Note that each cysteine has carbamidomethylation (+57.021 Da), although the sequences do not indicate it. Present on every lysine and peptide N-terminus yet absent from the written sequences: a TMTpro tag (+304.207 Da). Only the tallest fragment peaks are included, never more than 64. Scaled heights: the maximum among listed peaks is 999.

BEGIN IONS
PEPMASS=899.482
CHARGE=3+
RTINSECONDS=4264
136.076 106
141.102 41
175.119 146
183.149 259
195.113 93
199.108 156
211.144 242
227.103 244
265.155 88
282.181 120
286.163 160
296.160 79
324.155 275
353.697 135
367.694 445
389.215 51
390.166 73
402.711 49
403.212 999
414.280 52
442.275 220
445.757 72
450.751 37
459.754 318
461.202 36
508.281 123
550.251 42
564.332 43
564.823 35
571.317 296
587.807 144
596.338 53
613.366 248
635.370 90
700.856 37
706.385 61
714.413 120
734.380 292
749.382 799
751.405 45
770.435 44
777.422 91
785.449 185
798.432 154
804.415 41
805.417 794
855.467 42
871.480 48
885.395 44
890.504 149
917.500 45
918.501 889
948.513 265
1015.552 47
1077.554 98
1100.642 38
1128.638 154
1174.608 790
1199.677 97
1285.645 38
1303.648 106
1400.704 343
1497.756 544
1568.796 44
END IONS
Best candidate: HEYALPLAPPEPEYATPIVER
Reliability: very strong
Lower-ranked matches: -
Intensity explained: 91%
Backbone bonds with an ion: 17 of 20
Organism: Homo sapiens
Precursor neutral mass: 2695.424 Da
Annotation: 175.119 y1 | 613.366 y5 | 714.413 y6 | 785.449 y7 | 948.513 y8 | 1077.554 y9 | 1174.608 y10 | 587.807 y10 2+ | 1303.648 y11 | 1400.704 y12 | 700.856 y12 2+ | 1497.756 y13 | 749.382 y13 2+ | 1568.796 y14 | 442.275 b1 | 571.317 b2 | 286.163 b2 2+ | 734.380 b3 | 367.694 b3 2+ | 805.417 b4 | 403.212 b4 2+ | 918.501 b5 | 459.754 b5 2+ | 1015.552 b6 | 508.281 b6 2+ | 1128.638 b7 | 564.823 b7 2+ | 1199.677 b8 | 596.338 y5-NH3 | 1285.645 y11-H2O | 450.751 b5-H2O 2+ | 414.280 a1 | 706.385 a3 | 777.422 a4 | 890.504 a5 | 1100.642 a7 | 183.149 internal LP-CO | 195.113 internal PP | 199.108 internal TP | 211.144 internal LP | 227.103 internal PE | 282.181 internal ALP | 324.155 internal PPE | 390.166 internal PEY | 461.202 internal PEYA | 550.251 internal PPEPE | 136.076 imm(Y)

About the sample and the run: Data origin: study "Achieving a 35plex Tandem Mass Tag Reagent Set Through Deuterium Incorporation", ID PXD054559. Source species: Homo sapiens. Proteolysis was carried out with trypsin. The experiment used HCD for fragmentation.